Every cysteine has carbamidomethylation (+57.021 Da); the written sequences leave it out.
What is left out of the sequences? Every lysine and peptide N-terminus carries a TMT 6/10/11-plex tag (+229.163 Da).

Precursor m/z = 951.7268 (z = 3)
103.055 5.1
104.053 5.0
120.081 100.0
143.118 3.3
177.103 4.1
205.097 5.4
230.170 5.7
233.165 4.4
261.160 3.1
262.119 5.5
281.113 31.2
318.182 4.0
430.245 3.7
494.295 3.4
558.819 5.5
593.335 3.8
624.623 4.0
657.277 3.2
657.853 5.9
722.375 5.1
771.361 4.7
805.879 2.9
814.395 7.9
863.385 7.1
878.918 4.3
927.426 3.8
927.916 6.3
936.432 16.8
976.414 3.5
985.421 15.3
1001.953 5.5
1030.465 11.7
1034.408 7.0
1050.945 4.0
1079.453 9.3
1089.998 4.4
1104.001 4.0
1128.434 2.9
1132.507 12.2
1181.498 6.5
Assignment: AEAKEES[+79.9663]EES[+79.9663]DEDMGFGLFD (almost certain)
Mods: phosphorylation on S7 and phosphorylation on S10
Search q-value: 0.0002
Protein: Large ribosomal subunit protein uL10 (Rplp0, P14869)
Taxon: Mus musculus
Fragment annotation:
  104.053 imm M
  120.081 imm F
  177.103 GF-CO internal
  205.097 GF internal
  230.170 whole tag
  233.165 LF-CO internal
  261.160 LF internal
  262.119 GFG internal
  281.113 y2
  318.182 FGL internal
  430.245 b2
  494.295 b5 2+
  558.819 b6 2+
  593.335 b7-H3PO4 2+
  657.853 b8-H3PO4 2+
  722.375 b9-H3PO4 2+
  771.361 b9 2+
  805.879 b10-H3PO4 2+
  863.385 b11-H3PO4 2+
  985.421 b13-H3PO4 2+
  1034.408 b13 2+
  1050.945 b14-H3PO4 2+
  1079.453 b15-H3PO4 2+
  1128.434 b15 2+
  1181.498 b17-H3PO4 2+

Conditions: The biological source of the sample is Mus musculus. Experimental condition: material: liver; extract: phosphopeptides (IMAC enrichment). The peptides come from proteins digested with trypsin. Fragmentation by HCD; spectra measured on Q Exactive Plus.